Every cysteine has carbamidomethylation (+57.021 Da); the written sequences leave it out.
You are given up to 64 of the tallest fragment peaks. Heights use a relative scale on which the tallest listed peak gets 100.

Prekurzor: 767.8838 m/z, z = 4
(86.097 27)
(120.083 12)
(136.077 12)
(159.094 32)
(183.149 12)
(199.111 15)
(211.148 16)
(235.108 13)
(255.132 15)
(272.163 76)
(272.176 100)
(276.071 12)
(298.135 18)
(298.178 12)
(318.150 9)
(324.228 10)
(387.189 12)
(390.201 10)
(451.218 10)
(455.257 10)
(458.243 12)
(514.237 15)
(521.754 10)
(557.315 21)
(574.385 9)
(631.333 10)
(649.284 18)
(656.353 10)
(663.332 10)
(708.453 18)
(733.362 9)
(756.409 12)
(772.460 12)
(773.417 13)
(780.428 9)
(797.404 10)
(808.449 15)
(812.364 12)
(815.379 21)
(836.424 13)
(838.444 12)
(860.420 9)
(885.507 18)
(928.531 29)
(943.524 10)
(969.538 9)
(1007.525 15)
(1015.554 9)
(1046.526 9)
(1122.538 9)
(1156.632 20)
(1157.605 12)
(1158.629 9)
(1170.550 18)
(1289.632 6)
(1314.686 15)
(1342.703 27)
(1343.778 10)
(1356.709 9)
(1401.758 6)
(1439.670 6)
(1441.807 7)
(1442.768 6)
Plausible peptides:
* IPIIVGDYGPMWVYPTSTFDCVVADPR (0.90)
Theoretical neutral mass: 3067.4824 Da
Error: +7.7 ppm
Taxon: Homo sapiens
Residues the ladder does not order: I1-P2, I4-D7, Y8-G9, P10-M11, V13-V22, A24-D25, P26-R27
Interpreted peaks: 86.097 imm(L/I), 120.083 imm(F), 136.077 imm(Y), 159.094 imm(W), 183.149 a2, 211.148 b2, 272.176 y2, 318.150 int YGP, 324.228 b3, 458.243 y4, 557.315 y5, 708.453 b7, 928.531 b9, 1156.632 b11, 1342.703 b12

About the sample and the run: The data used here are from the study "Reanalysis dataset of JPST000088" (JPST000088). The sample was prepared from Homo sapiens. Digestion of the proteins employed trypsin. Run on TripleTOF 5600.